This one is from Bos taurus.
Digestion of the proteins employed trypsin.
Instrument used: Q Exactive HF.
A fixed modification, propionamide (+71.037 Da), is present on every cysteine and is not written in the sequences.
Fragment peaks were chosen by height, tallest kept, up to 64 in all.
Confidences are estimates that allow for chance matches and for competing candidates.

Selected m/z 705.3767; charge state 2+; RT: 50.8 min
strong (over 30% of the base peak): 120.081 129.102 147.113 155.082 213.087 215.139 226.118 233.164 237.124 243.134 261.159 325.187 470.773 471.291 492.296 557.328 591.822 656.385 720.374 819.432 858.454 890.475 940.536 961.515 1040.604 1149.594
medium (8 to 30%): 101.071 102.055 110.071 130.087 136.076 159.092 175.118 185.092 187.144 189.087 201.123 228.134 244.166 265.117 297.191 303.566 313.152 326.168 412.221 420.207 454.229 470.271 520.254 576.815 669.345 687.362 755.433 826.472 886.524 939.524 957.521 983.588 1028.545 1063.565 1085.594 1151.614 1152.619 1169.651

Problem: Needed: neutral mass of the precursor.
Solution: Neutral mass = 2 × (m/z − 1.00728) = 1408.739 Da.

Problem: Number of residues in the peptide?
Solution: It contains 13 residues.

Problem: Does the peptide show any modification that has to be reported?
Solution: Yes, the peptide carries oxidation on M10.

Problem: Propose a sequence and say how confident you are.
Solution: FLSTAAVSLM[Oxidation]TPR
How sure: 99%

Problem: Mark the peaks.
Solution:
- 120.081: imm. F
- 175.118: y1
- 233.164: a2
- 261.159: b2
- 520.254: y4
- 720.374: y6
- 819.432: y7
- 826.472: y8-64
- 890.475: y8
- 961.515: y9
- 1085.594: y11-64
- 1149.594: y11

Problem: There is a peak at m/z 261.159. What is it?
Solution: m/z 261.159 = b2; the first 2 residues (FL), charge 1+.

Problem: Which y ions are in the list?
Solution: y1, y4, y6, y7, y8, y9 and y11.

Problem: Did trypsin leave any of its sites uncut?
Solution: No missed sites.

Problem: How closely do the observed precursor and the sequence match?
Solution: From the calculated m/z, 705.3765, an error of +0.3 ppm follows.